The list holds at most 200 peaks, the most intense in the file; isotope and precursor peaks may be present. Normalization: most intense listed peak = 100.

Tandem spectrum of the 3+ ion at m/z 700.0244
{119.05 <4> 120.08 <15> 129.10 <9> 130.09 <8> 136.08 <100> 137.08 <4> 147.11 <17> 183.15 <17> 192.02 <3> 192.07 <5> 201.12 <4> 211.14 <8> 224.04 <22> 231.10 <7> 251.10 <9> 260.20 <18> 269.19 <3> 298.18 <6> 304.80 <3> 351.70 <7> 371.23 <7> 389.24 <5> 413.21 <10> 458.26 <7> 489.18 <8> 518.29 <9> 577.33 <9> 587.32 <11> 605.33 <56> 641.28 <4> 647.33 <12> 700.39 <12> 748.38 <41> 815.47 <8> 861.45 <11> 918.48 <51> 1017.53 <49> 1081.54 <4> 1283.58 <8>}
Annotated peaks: 147.11 -> y1 | 260.20 -> y2 | 389.24 -> y3 | 518.29 -> y4 | 647.33 -> y5 | 748.38 -> y6 | 861.45 -> y7 | 918.48 -> y8 | 1081.54 -> y9 | 458.26 -> b4 | 605.33 -> b5 | 351.70 -> b6²⁺ | 815.47 -> b7 | 1017.53 -> b9 | 129.10 -> y1-H2O | 130.09 -> y1-NH3 | 371.23 -> y3-H2O | 587.32 -> b5-H2O | 577.33 -> a5 | 183.15 -> int(PL-CO) | 201.12 -> int(LS) | 211.14 -> int(PL) | 231.10 -> int(TE) | 298.18 -> int(PLS) | 413.21 -> int(PLSD) | 489.18 -> int(TEEE) | 120.08 -> imm(F) | 136.08 -> imm(Y) | 137.08 -> imm(Y) isotope
Match: KSELFPLSDYGLTEEEIK
Probability: 99%
Chemical formula: C95H148N20O33
Monoisotopic mass: 2097.0518 Da
Explained intensity: 88%
Backbone bonds with an ion: 13 of 17
Protein: 2-oxoglutarate dehydrogenase E1 component (odhA, P23129)
Location: 104-121
Taxon: Bacillus subtilis
Measured neutral mass: 2097.051 Da

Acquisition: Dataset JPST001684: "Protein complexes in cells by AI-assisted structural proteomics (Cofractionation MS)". Taxon: Bacillus subtilis subsp. subtilis str. 168. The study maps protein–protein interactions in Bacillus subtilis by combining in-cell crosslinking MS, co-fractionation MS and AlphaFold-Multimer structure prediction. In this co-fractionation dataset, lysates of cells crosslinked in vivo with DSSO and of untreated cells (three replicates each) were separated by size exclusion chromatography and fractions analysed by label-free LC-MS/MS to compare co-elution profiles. The sample: strain: 168. Enzyme used for proteolysis: trypsin. Data acquired on Q Exactive.